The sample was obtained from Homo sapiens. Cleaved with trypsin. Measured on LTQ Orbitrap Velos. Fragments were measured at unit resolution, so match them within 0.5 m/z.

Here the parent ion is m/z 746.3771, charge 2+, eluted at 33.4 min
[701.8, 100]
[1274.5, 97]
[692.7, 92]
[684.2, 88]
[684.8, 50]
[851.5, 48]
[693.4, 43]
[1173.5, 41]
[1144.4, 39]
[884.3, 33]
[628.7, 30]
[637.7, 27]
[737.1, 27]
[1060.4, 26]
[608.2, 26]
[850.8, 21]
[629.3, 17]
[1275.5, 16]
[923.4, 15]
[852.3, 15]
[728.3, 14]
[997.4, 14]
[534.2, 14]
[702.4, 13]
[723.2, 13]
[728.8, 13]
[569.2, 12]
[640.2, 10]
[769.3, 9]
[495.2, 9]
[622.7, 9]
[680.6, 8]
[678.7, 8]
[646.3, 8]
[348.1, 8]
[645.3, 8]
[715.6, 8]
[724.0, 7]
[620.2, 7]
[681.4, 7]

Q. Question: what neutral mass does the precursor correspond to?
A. Taking the proton mass 1.00728 off the m/z and then multiplying by 2 gives 1490.740 Da.

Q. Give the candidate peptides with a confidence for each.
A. AYIFIDEAHITQA
How sure: 99%
Not ruled out: -

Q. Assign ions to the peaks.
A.
348.1,b3
495.2,b4
569.2,y5
608.2,b5
620.2,y11-H2O++
629.3,y11++
640.2,y6
701.8,b12++ or y12-H2O++
723.2,b6
737.1,precursor-H2O++
769.3,y7
852.3,b7
884.3,y8
923.4,b8
997.4,y9
1060.4,b9
1144.4,y10
1173.5,b10
1274.5,b11
1275.5,b11 isotope